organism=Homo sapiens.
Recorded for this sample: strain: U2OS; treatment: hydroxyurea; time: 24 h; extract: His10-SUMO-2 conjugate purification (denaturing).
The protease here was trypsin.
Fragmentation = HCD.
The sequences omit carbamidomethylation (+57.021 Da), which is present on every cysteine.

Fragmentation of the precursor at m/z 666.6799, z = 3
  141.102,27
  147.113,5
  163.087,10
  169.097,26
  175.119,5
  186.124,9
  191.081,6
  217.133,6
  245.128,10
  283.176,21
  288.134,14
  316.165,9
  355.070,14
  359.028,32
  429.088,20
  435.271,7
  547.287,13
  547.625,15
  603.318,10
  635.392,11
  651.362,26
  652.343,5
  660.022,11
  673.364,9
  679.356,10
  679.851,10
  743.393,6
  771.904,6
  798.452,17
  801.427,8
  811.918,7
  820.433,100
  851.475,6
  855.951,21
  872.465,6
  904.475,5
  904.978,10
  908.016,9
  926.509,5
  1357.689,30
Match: [Carbamyl]-FPAPGKPGNYQYTVFLR
Match probability: 99%
PTMs: carbamylation on the N-terminus
Calculated monoisotopic mass: 1997.0159 Da
Error: +1.0 ppm
Bond coverage: 11 of 16
From protein: Translocation protein SEC63 homolog (SEC63, Q9UGP8)
Observed mass: 1997.018 Da
Ion assignments: int(PA-CO) at 141.10; a1 at 163.09; int(PA) at 169.10; y1 at 175.12; int(GK) at 186.12; b1 at 191.08; int(PGK) at 283.18; b2 at 288.13; y3 at 435.27; y14+++ at 547.29; y14+++ M+1 at 547.63; y16+++ at 603.32; y5 at 635.39; y12++ at 743.39; y13++ at 771.90; y6 at 798.45; y14-NH3++ at 811.92; y14++ at 820.43; y15++ at 855.95; y16++ at 904.48; y16++ M+1 at 904.98; y7 at 926.51; y11 at 1357.69